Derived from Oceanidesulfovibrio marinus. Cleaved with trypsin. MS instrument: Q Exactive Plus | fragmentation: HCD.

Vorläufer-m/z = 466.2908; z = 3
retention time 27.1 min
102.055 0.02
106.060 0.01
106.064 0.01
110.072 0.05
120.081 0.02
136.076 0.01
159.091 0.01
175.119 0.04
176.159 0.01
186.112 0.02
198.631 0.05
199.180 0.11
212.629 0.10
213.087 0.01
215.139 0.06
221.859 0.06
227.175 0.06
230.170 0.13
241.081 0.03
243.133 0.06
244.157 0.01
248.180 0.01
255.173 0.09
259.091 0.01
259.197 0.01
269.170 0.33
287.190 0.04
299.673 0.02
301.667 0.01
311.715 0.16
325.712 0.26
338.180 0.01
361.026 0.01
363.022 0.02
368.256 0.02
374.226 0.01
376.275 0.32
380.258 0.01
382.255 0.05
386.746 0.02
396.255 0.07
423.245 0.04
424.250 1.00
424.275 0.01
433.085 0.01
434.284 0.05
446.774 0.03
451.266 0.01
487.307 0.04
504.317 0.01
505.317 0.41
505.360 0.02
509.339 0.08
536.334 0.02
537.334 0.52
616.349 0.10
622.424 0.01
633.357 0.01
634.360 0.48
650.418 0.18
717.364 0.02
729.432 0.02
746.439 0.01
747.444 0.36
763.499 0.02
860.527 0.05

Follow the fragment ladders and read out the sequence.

The neutral mass is 1395.851 Da for the 3+ precursor at m/z 466.2908.

y ions in order from the C-terminus, measured from water plus a proton (19.018):
y1 376.275: +357.257 = K(+229.16)
y2 505.317: +129.042 = E
y3 634.360: +129.043 = E
y4 747.444: +113.084 = L/I
y5 860.527: +113.083 = L/I
Step from the final y ion to the whole peptide (MH+): 536.33 = a gap, not read here

Stepping through the b ions from the N-terminus, beginning from a proton (1.007):
b1 287.190: +286.183 = G with the terminal +229.16
b2 424.250: +137.060 = H
b3 537.334: +113.084 = L/I
b4 650.418: +113.084 = L/I
b5 763.499: +113.081 = L/I
Interval from the last b ion to the full peptide (MH+ less H2O): 615.35 = a gap, not read here

It matches [TMT6plex]-GHILLEEK[TMT6plex], which is 1395.849 Da by calculation. Caveat: nothing in these steps tells L from I.

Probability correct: 99%
Identified fragments:
imm E 102.06
imm H 110.07
int IL-CO 199.18
b(2)++ 212.63
int LE-CO 215.14
int IL 227.18
intact tag 230.17
int EE-H2O 241.08
int LE 243.13
y(2)-H2O++ 244.16
int EE 259.09
a(1) 259.20
b(3)++ 269.17
b(1) 287.19
b(4)++ 325.71
y(4)++ 374.23
y(1) 376.28
b(5)++ 382.26
a(2) 396.26
b(2) 424.25
b(6)++ 446.77
y(6)++ 487.31
y(2) 505.32
a(3) 509.34
b(3) 537.33
y(3)-H2O 616.35
a(4) 622.42
y(3) 634.36
b(4) 650.42
y(4)-H2O 729.43
y(4) 747.44
b(5) 763.50
y(5) 860.53